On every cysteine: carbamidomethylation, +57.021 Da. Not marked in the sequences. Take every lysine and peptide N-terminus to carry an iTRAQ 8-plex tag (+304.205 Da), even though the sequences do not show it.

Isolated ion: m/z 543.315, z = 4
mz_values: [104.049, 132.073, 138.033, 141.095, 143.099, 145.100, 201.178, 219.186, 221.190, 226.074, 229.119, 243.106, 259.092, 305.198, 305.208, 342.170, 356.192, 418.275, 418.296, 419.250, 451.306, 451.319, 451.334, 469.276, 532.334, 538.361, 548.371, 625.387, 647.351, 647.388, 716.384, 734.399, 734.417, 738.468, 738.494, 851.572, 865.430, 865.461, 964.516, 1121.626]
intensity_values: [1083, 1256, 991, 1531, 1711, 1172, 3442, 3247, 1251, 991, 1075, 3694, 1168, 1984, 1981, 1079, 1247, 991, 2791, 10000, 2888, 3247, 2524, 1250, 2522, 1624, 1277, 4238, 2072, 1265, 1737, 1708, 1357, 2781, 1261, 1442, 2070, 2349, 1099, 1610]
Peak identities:
internal-NQI	356.19
b1	419.25
y1	451.32
internal-NQIL	469.28
b2	532.33
y2	538.36
y3	625.39
b4-H2O	716.38
b4	734.40
y4	738.47
b5	865.43
b6	964.52
Rank 1: NLDSMVNQILLSSK (confidence 99%)
Chemical formula: C80[13C]14H164N24[15N]2O29S
Calculated mass: 2169.2289 Da
Intensity explained: 40%
Cleavages seen: 9 of 13
Stretches of unproven order: D3-S4, N7-L10

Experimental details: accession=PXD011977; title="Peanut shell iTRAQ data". Sample origin: Arachis hypogaea. Conditions of this sample: run type: fraction series; material: shell; extract: high-pH reversed-phase peptide fraction; itraq channels: mixed treatment conditions. Proteins were cut into peptides with trypsin. Instrument: TripleTOF 5600.